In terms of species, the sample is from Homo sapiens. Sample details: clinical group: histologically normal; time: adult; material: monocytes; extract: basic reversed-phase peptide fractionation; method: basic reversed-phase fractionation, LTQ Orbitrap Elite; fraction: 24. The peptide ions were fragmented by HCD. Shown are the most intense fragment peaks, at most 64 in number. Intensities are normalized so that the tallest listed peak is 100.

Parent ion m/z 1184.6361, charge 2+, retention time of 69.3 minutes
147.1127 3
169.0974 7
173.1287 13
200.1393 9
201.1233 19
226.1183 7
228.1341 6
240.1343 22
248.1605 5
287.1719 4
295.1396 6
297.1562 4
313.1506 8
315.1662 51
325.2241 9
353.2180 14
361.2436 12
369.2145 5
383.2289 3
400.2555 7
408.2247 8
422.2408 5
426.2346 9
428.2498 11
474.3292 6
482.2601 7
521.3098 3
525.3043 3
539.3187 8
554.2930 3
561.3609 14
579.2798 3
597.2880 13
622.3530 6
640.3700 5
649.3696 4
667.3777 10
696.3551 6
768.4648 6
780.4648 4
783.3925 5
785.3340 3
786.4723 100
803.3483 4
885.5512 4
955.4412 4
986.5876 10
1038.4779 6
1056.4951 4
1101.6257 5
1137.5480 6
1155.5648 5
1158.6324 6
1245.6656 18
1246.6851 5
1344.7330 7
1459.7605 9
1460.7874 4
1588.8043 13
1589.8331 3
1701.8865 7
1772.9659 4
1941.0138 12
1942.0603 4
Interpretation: SLNLPAAIEDVSGDTVPQSILTK
Confidence: very high
Modified residues: none | Elemental formula: C103H174N26O37 | Theoretical neutral mass: 2367.2533 Da | Error: +1.8 ppm | Bonds covered: 18 of 22 | Protein's organism: Homo sapiens | Measured neutral mass: 2367.258 Da | Order not shown by the fragments: S1-L2, T15-V16, P17-Q18
Peak assignments: 147.1127 y1, 248.1605 y2, 361.2436 y3, 474.3292 y4, 561.3609 y5, 786.4723 y7, 986.5876 y9, 1101.6257 y10, 1158.6324 y11, 1245.6656 y12, 1344.7330 y13, 1459.7605 y14, 1588.8043 y15, 1701.8865 y16, 1941.0138 y19, 201.1233 b2, 315.1662 b3, 428.2498 b4, 525.3043 b5, 667.3777 b7, 780.4648 b8, 768.4648 y7-H2O, 297.1562 b3-H2O, 649.3696 b7-H2O, 173.1287 a2, 287.1719 a3, 400.2555 a4, 169.0974 internal PA, 200.1393 internal LN-CO, 226.1183 internal PQ, 228.1341 internal LN, 240.1343 internal PAA, 295.1396 internal PQS-H2O, 313.1506 internal PQS, 353.2180 internal LPAA, 426.2346 internal TVPQ, 482.2601 internal PAAIE, 539.3187 internal PQSIL, 597.2880 internal PAAIED, 640.3700 internal PQSILT